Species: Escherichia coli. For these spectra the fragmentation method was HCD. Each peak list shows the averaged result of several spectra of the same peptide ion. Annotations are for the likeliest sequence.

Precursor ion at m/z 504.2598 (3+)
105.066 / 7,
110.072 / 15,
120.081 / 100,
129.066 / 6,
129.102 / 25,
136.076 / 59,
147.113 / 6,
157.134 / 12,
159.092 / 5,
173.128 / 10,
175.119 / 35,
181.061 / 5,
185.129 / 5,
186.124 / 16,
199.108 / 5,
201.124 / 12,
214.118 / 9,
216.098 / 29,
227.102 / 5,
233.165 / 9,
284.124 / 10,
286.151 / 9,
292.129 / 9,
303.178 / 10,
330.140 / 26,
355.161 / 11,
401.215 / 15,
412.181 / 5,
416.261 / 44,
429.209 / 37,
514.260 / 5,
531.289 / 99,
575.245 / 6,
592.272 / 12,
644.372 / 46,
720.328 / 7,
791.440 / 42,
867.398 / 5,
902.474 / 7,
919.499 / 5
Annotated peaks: 175.119 [y1 +R], 303.178 [y2 +Q], 416.261 [y3 +L], 531.289 [y4 +D], 644.372 [y5 +I], 791.440 [y6 +F], 919.499 [y7 +Q], 216.098 [b2 +SQ], 330.140 [b3 +N], 429.209 [b4 +V], 592.272 [b5 +Y], 720.328 [b6 +Q], 867.398 [b7 +F], 286.151 [y2-NH3], 514.260 [y4-NH3], 902.474 [y7-NH3], 412.181 [b4-NH3], 575.245 [b5-NH3], 401.215 [a4], 186.124 [int. NV-CO], 214.118 [int. NV], 292.129 [int. YQ], 120.081 [F immonium], 136.076 [Y immonium]
Peptide call: SQNVYQFIDLQR, probability 99%
Modified residues: none
Formula: C67H103N19O21
Explained intensity: 81%
Source protein: Glutamate synthase [NADPH] small chain (gltD, P09832)
Residues whose order the peaks leave open: S1-Q2